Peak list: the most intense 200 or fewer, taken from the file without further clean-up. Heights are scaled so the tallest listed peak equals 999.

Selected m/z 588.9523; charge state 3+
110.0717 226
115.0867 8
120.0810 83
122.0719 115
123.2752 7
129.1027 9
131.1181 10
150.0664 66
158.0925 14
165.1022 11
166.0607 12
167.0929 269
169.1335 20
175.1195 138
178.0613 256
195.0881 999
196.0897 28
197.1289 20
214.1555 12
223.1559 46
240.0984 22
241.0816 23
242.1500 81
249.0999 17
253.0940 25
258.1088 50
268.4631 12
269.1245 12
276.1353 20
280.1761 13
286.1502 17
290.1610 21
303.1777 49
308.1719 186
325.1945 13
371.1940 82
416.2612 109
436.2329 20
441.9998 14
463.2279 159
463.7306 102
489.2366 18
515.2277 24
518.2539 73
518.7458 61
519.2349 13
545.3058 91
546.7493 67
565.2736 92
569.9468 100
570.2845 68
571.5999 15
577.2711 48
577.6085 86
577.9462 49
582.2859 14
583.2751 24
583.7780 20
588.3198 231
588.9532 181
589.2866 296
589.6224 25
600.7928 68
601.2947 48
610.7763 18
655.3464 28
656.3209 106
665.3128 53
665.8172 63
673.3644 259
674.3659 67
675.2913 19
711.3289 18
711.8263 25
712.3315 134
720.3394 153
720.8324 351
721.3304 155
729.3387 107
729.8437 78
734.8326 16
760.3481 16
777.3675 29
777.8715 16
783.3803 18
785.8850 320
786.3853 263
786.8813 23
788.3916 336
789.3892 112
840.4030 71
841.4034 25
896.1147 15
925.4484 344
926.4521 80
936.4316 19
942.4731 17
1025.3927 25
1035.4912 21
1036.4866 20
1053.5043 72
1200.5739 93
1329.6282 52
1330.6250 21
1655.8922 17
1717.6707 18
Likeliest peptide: GHIQEFQHDQELQR, very strong, 99%
Mods: none | Molecular formula: C75H113N25O25 | Calculated monoisotopic mass: 1763.8339 Da | Protein match: Cytochrome P450 4A22 (CYP4A22, Q5TCH4) | Protein's organism: Homo sapiens
What each peak is: 195.0881 [b2]; 720.8324 [y11-NH3++]; 925.4484 [y7]; 788.3916 [y6]; 785.8850 [y12++]; 589.2866 [p+++ M+1]; 167.0929 [a2]; 786.3853 [y12++ M+1]; 673.3644 [y5]; 110.0717 [H immonium]; 308.1719 [b3]; 588.9532 [p+++]; 463.2279 [y7++]; 721.3304 [y11-NH3++ M+1]; 720.3394 [y11-H2O++]; 175.1195 [y1]; 789.3892 [y6 M+1]; 416.2612 [y3]; 729.3387 [y11++]; 463.7306 [y7++ M+1]; 569.9468 [y13+++]; 1200.5739 [y9]; 565.2736 [b5]; 545.3058 [y4]; 120.0810 [F immonium]; 371.1940 [int(IQE)]; 242.1500 [int(IQ)]; 926.4521 [y7 M+1]; 729.8437 [y11++ M+1]; 518.2539 [y8-H2O++]; 1053.5043 [y8]; 840.4030 [b7]; 600.7928 [y9++]; 570.2845 [y13+++ M+1]; 674.3659 [y5 M+1]; 546.7493 [b9++]; 665.8172 [y10++ M+1]; 518.7458 [y8-NH3++]; 665.3128 [y10++]; 1329.6282 [y10]; 258.1088 [int(QE)]; 303.1777 [y2]; 601.2947 [y9++ M+1]; 777.3675 [y12-NH3++]; 196.0897 [b2 M+1]; 655.3464 [y5-H2O]; 589.6224 [p+++ M+2]; 253.0940 [int(HD)]; 841.4034 [b7 M+1]; 583.2751 [p-NH3+++]; 786.8813 [y12++ M+2]; 240.0984 [int(QE-H2O)]; 1330.6250 [y10 M+1]; 290.1610 [b3-H2O]; 1035.4912 [y8-H2O]; 1036.4866 [y8-H2O M+1]; 276.1353 [int(FQ)]; 436.2329 [b4]; 675.2913 [b11++]; 610.7763 [b10++]; 489.2366 [b8++]; 286.1502 [y2-NH3]; 777.8715 [y12-NH3++ M+1]; 158.0925 [y1-NH3]; 280.1761 [a3]; 214.1555 [int(IQ-CO)]

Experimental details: The sample was taken from Homo sapiens. Fragmented by HCD.